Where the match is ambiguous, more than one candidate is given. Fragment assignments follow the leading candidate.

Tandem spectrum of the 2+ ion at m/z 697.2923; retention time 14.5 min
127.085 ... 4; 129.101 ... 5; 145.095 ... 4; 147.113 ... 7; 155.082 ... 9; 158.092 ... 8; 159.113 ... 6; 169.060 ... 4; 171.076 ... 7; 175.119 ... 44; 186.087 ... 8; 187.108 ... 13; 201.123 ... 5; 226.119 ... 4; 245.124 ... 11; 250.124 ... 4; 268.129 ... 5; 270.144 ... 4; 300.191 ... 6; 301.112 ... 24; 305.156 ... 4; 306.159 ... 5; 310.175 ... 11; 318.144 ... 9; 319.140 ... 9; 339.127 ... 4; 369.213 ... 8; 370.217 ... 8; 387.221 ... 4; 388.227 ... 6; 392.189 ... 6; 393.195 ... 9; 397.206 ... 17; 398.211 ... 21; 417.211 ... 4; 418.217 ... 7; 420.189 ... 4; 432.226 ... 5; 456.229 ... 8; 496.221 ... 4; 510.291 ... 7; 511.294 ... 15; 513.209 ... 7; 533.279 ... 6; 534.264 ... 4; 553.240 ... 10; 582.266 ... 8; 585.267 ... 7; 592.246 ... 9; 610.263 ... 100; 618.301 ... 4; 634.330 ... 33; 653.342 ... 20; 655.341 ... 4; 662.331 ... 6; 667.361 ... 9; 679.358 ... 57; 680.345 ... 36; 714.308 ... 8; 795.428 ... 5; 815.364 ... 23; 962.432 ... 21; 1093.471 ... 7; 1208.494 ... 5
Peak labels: {"175.119": "y1 +R", "456.229": "y4 +HGS", "585.267": "y5 +E", "714.308": "y6 +E", "815.364": "y7 +T", "962.432": "y8 +F", "1093.471": "y9 +M", "1208.494": "y10 +D", "186.087": "b2 +AN", "301.112": "b3 +D", "245.124": "y2-NH3", "169.060": "b2-NH3", "158.092": "a2"}
Ranked matches:
1) ANDMFTEEHGSR (near certain)
Molecular formula: C56H84N18O22S
Monoisotopic mass: 1392.5728 Da
Matched intensity: 24%
Protein match: Collagen alpha-5(VI) chain (COL6A5, A0A3Q1LXW3)
Protein positions: 897-908
Order taken from the database: A1-N2, H9-S11

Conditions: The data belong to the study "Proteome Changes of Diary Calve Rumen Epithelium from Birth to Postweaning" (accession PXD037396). Organism of origin: Bos taurus. Sample conditions: strain: Holstein; material: rumen epithelium. The enzyme used for digestion was trypsin. The mass spectrometer used was Q Exactive HF, with HCD as the fragmentation method.